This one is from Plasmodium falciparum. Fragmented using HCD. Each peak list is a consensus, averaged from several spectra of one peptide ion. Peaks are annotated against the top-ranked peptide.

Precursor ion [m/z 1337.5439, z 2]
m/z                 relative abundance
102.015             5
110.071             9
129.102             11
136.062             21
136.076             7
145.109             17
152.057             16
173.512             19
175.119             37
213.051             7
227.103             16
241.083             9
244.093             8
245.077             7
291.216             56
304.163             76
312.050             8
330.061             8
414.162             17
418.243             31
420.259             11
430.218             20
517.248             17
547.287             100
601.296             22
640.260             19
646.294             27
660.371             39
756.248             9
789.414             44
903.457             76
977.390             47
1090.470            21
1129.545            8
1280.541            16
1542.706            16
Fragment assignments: 175.12 is y1 | 304.16 is y2 | 430.22 is b3 | 517.25 is b4 | 646.29 is b5 | 977.39 is b8 | 1090.47 is b9 | 601.30 is y5-H3PO4 | 145.11 is cleaved tag
Matches:
- (itraq4)-GNNSEC(cam)GNIVEEQNNGDS(ph)LDER (90%)
Share of listed intensity explained: 32%
Residues the ladder does not order: G1-N3, C6-N8, V10-D20